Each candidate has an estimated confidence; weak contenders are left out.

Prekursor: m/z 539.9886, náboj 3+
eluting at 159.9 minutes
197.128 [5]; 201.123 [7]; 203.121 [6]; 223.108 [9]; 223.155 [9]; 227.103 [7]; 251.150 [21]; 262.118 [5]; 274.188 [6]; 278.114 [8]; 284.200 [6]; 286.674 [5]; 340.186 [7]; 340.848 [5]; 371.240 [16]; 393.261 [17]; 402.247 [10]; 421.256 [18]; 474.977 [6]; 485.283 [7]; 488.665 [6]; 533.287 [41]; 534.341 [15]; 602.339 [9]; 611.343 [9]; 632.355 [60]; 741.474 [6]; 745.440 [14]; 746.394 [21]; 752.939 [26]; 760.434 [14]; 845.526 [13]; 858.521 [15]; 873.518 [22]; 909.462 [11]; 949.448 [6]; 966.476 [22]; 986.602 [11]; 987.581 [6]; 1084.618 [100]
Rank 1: LGILHPEIIVMQVR (0.99)
PTMs: none
Chemical formula: C74H128N20O18S
Share of listed intensity explained: 73%
Backbone bonds with an ion: 10 of 13
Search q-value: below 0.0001
From protein: Pyruvate, phosphate dikinase (ppd, Q8KBV0)
Residues: 713-726
Neutral mass: 1616.944 Da
Order not shown by the fragments: G2-I3, P6-E7, V13-R14
Annotation: {"internal LH-CO": 223.155, "internal PE": 227.103, "internal LH": 251.150, "y2": 274.188, "b3": 284.200, "internal PEI": 340.186, "y3": 402.247, "y7-NH3 2+": 421.256, "y8-H2O 2+": 485.283, "y4": 533.287, "b5": 534.341, "y10-H2O 2+": 602.339, "y10 2+": 611.343, "y5": 632.355, "y6": 745.440, "y13 2+": 752.939, "b7": 760.434, "a8": 845.526, "y7": 858.521, "b8": 873.518, "b9": 986.602, "y9": 1084.618}

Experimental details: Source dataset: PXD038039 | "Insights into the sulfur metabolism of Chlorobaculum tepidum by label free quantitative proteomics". The sample originates from Chlorobaculum tepidum TLS. The sample: material: whole cell lysate; time: 40 hours post incubation. Proteolysis: trypsin. Fragmentation was carried out by HCD.